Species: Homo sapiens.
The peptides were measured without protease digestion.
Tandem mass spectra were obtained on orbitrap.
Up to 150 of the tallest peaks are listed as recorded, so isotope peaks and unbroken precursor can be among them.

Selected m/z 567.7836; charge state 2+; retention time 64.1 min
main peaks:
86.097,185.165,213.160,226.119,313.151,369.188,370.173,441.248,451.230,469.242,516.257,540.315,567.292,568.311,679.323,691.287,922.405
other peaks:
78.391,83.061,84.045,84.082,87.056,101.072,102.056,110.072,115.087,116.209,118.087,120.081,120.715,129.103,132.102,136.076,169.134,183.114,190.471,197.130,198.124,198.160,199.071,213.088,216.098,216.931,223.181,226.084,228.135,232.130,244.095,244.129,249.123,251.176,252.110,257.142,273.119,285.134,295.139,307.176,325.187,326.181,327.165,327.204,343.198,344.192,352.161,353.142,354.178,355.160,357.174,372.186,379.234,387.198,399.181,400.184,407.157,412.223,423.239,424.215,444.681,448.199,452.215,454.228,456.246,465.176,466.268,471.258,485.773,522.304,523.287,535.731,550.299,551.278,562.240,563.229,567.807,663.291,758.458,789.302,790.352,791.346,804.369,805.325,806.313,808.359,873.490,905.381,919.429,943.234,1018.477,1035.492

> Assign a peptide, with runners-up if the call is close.
1. VLNEYFHNV (prob. 0.99)

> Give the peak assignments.
118.087 y_1, 232.130 y_2, 369.188 y_3, 516.257 y_4, 679.323 y_5, 808.359 y_6, 922.405 y_7, 1035.492 y_8, 213.160 b_2, 327.204 b_3, 456.246 b_4, 352.161 y_3-17, 790.352 y_6-18, 905.381 y_7-17, 185.165 a_2, 399.181 internal FHN, 407.157 internal NEY, 448.199 internal YFH, 562.240 internal YFHN, 84.045 Imm-E-18, 86.097 Imm-L/I, 87.056 Imm-N, 102.056 Imm-E, 110.072 Imm-H, 120.081 Imm-F, 136.076 Imm-Y

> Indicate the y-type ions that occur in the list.
y1, y2, y3, y4, y5, y6, y7 and y8.

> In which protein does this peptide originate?
AP-2 complex subunit sigma (AP2S1, P53680), residues 90 to 98.

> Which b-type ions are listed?
b2, b3 and b4.

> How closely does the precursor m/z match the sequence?
Theoretical m/z = 567.7826, thus error = +1.8 ppm.